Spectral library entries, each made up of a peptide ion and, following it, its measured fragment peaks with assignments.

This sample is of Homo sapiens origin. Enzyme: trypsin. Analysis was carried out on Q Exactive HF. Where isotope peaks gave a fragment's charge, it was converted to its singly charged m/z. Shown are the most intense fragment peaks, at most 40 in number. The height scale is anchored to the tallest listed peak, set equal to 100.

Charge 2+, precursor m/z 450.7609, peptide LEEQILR
x 147.113; h 12 / x 155.081; h 7 / x 158.093; h 9; id y1-NH3+ / x 175.119; h 53; id y1+
x 183.114; h 6 / x 185.165; h 13 / x 197.128; h 9 / x 199.181; h 7
x 215.139; h 64; id a2+ / x 228.134; h 8 / x 240.098; h 8; id internal EQ-H2O / x 241.082; h 6
x 243.134; h 21; id b2+ / x 258.109; h 15; id internal EQ / x 260.196; h 13 / x 271.175; h 12; id y2-NH3+
x 284.124; h 7 / x 288.203; h 19; id y2+ / x 302.135; h 6 / x 302.242; h 6
x 353.182; h 6; id internal EQI-H2O / x 369.141; h 7; id internal EEQ-H2O / x 371.191; h 5; id internal EQI / x 384.261; h 5; id y3-NH3+
x 387.150; h 7; id internal EEQ / x 401.287; h 17; id y3+ / x 415.220; h 5 / x 490.289; h 5
x 508.288; h 5 / x 512.318; h 7; id y4-NH3+ / x 529.347; h 31; id y4+ / x 561.325; h 16
x 588.310; h 5 / x 640.376; h 22; id y5-H2O+ / x 658.389; h 100; id y5+ / x 674.407; h 11
x 687.373; h 11 / x 705.371; h 15 / x 769.421; h 17; id y6-H2O+ / x 787.432; h 69; id y6+
ID confidence: 90%
Other possibilities: LEQELLR (confidence 5%)

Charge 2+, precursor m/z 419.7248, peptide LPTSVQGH
x 147.113; h 33 / x 149.023; h 58 / x 154.049; h 48 / x 156.077; h 82; id y1+
x 158.092; h 22 / x 171.076; h 42 / x 171.113; h 48 / x 175.119; h 84
x 183.112; h 21 / x 183.149; h 19; id a2+ / x 189.086; h 100 / x 195.090; h 14; id y2-H2O+
x 199.107; h 18 / x 212.967; h 84 / x 213.099; h 86; id y2+ / x 217.082; h 38
x 260.197; h 15 / x 263.069; h 18 / x 265.117; h 27 / x 268.129; h 21
x 270.145; h 14 / x 274.188; h 22 / x 288.203; h 49 / x 298.139; h 26
x 323.147; h 14; id y3-H2O+ / x 324.129; h 40; id y3-NH3+ / x 341.154; h 26; id y3+ / x 343.235; h 15
x 362.137; h 19 / x 363.185; h 19; id y7++ / x 375.235; h 14 / x 417.244; h 14
x 440.227; h 16; id y4+ / x 458.259; h 25 / x 522.261; h 35 / x 527.256; h 37; id y5+
x 546.286; h 50 / x 557.327; h 42 / x 628.307; h 70; id y6+ / x 675.331; h 26
ID confidence: 99%

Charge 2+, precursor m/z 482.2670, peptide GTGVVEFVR
x 147.112; h 5 / x 153.066; h 5 / x 156.077; h 7 / x 157.133; h 10
x 158.093; h 10; id y1-NH3+ / x 159.076; h 11; id b2+ / x 159.113; h 5 / x 173.092; h 9
x 173.128; h 5 / x 175.118; h 54; id y1+ / x 198.087; h 32; id b3-H2O+ / x 201.085; h 5
x 201.123; h 20; id internal VE-CO / x 208.107; h 12 / x 211.143; h 5 / x 216.097; h 8; id b3+
x 219.149; h 7; id internal FV-CO / x 229.118; h 12; id internal VE / x 243.109; h 6 / x 244.166; h 14
x 247.143; h 7; id internal FV / x 249.161; h 5 / x 257.160; h 9; id y2-NH3+ / x 269.160; h 14
x 274.187; h 7; id y2+ / x 287.171; h 13 / x 288.203; h 5 / x 302.260; h 6
x 376.188; h 8; id internal VEF / x 404.227; h 14; id y3-NH3+ / x 421.255; h 38; id y3+ / x 498.264; h 5
x 513.275; h 20 / x 532.283; h 13; id y4-H2O+ / x 550.297; h 57; id y4+ / x 626.356; h 8
x 649.365; h 100; id y5+ / x 672.364; h 6 / x 748.428; h 7; id y6+ / x 805.452; h 56; id y7+
ID confidence: 99%

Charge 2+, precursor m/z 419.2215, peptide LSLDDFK
x 147.113; h 43; id y1+ / x 149.024; h 16 / x 155.118; h 8 / x 173.128; h 72; id a2+
x 175.119; h 5 / x 183.113; h 8; id b2-H2O+ / x 185.092; h 5 / x 191.085; h 8
x 201.123; h 48; id b2+ / x 209.140; h 5 / x 212.324; h 15 / x 213.087; h 13
x 229.119; h 8; id internal LD / x 231.062; h 6; id internal DD / x 235.108; h 9 / x 237.134; h 7
x 251.150; h 8 / x 275.176; h 5 / x 276.171; h 10; id y2-H2O+ / x 294.181; h 100; id y2+
x 303.170; h 6 / x 316.151; h 11; id internal SLD / x 344.145; h 30; id internal LDD / x 366.177; h 5
x 383.239; h 5 / x 409.210; h 23; id y3+ / x 427.183; h 8 / x 431.179; h 23; id internal SLDD
x 463.218; h 4 / x 496.322; h 5 / x 524.236; h 31; id y4+ / x 533.227; h 4
x 540.267; h 4 / x 550.249; h 8 / x 611.356; h 4 / x 637.318; h 23; id y5+
x 677.319; h 6 / x 706.339; h 5; id y6-H2O+ / x 724.350; h 52; id y6+ / x 825.441; h 4
ID confidence: 99%

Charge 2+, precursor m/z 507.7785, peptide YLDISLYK
x 147.113; h 19; id y1+ / x 169.062; h 7 / x 173.129; h 63 / x 175.119; h 32
x 183.114; h 9 / x 185.092; h 11 / x 187.072; h 15 / x 199.180; h 11
x 201.124; h 95 / x 212.915; h 17 / x 213.087; h 18 / x 223.108; h 8
x 229.118; h 32 / x 230.151; h 6 / x 249.160; h 65; id a2+ / x 254.151; h 7
x 277.153; h 12; id b2+ / x 288.203; h 9 / x 294.148; h 10 / x 298.140; h 28; id internal DIS-H2O
x 310.177; h 42; id y2+ / x 316.150; h 25; id internal DIS / x 380.146; h 7 / x 392.183; h 7; id b3+
x 401.288; h 27 / x 411.226; h 25 / x 423.261; h 8; id y3+ / x 429.237; h 12; id internal LDIS
x 510.292; h 21; id y4+ / x 516.316; h 13 / x 601.404; h 65 / x 617.363; h 49
x 623.373; h 12; id y5+ / x 716.431; h 100 / x 722.373; h 18 / x 738.408; h 42; id y6+
x 786.370; h 7 / x 813.486; h 79 / x 851.490; h 13; id y7+ / x 852.477; h 6
ID confidence: 99%

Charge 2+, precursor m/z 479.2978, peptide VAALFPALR
x 147.113; h 9 / x 157.134; h 15; id internal AL-CO / x 158.093; h 4; id y1-NH3+ / x 169.096; h 6; id internal PA
x 171.096; h 4 / x 171.113; h 73; id b2+ / x 173.128; h 5 / x 175.119; h 23; id y1+
x 185.128; h 7; id internal AL / x 191.118; h 4 / x 197.128; h 7 / x 219.112; h 7
x 220.154; h 3 / x 228.650; h 10; id y4++ / x 233.165; h 5 / x 242.150; h 43; id b3+
x 256.166; h 9; id internal AAL / x 260.197; h 5 / x 261.197; h 5 / x 262.139; h 5
x 271.175; h 6; id y2-NH3+ / x 282.181; h 6; id internal PAL / x 288.202; h 4; id y2+ / x 302.230; h 4
x 316.163; h 3; id internal FPA / x 327.238; h 5 / x 332.197; h 3; id internal ALF / x 375.226; h 4
x 396.260; h 6 / x 408.266; h 3 / x 439.266; h 27; id y4-NH3+ / x 456.292; h 92; id y4+
x 585.355; h 4 / x 586.336; h 10; id y5-NH3+ / x 603.362; h 79; id y5+ / x 716.448; h 46; id y6+
x 736.424; h 3 / x 787.483; h 100; id y7+ / x 858.518; h 47; id y8+ / x 868.510; h 3
ID confidence: 99%